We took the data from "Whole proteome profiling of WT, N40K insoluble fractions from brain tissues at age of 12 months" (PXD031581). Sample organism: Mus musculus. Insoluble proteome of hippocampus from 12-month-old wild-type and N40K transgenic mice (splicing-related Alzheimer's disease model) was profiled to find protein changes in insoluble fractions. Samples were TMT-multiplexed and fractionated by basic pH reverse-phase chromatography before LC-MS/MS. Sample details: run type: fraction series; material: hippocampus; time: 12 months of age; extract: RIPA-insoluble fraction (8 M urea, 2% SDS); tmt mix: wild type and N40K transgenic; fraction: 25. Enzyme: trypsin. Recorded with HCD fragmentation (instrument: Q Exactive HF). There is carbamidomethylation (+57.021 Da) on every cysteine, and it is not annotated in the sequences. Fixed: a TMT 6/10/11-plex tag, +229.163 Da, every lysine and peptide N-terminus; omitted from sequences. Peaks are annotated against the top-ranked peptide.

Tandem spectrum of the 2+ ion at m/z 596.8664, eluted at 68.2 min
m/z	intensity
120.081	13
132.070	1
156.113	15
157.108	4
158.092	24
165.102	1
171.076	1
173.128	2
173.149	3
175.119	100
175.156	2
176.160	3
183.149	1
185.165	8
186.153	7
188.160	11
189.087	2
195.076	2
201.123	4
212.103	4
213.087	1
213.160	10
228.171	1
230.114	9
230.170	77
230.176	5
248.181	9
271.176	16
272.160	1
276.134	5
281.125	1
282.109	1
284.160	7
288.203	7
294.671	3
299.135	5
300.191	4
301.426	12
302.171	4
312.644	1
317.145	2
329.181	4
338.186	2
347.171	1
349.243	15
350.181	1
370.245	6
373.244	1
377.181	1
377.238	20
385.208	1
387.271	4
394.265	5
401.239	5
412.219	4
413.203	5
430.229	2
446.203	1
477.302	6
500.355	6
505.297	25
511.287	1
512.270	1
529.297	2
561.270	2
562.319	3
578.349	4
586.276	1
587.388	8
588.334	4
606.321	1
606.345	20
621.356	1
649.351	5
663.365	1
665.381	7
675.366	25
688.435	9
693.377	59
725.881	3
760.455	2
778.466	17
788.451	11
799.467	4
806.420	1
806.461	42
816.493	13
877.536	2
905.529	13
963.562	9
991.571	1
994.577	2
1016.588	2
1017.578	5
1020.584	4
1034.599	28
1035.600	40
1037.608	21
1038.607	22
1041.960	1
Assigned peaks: 175.12 y1 +R | 288.20 y2 +L | 387.27 y3 +V | 500.36 y4 +L | 587.39 y5 +S | 688.44 y6 +T | 816.49 y7 +Q | 377.24 b1 +F | 505.30 b2 +Q | 606.35 b3 +T | 693.38 b4 +S | 806.46 b5 +L | 905.53 b6 +V | 157.11 y1-H2O | 158.09 y1-NH3 | 271.18 y2-NH3 | 370.25 y3-NH3 | 799.47 y7-NH3 | 588.33 b3-H2O | 675.37 b4-H2O | 788.45 b5-H2O | 349.24 a1 | 477.30 a2 | 578.35 a3 | 665.38 a4 | 778.47 a5 | 877.54 a6 | 171.08 int. TS-H2O | 173.13 int. SL-CO | 185.17 int. LV-CO | 189.09 int. TS | 201.12 int. SL | 212.10 int. QT-H2O | 213.16 int. LV | 230.11 int. QT | 284.16 int. TSL-H2O | 299.14 int. QTS-H2O | 300.19 int. SLV | 302.17 int. TSL | 317.15 int. QTS | 401.24 int. TSLV | 430.23 int. QTSL | 120.08 imm(F) | 230.17 tag ion
Call: FQTSLVLR
Confidence: 99%
Elemental formula: C52[13C]4H94N13[15N]O14; Precursor mass error: +0.3 ppm; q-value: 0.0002; Species: Mus musculus; Neutral mass: 1191.718 Da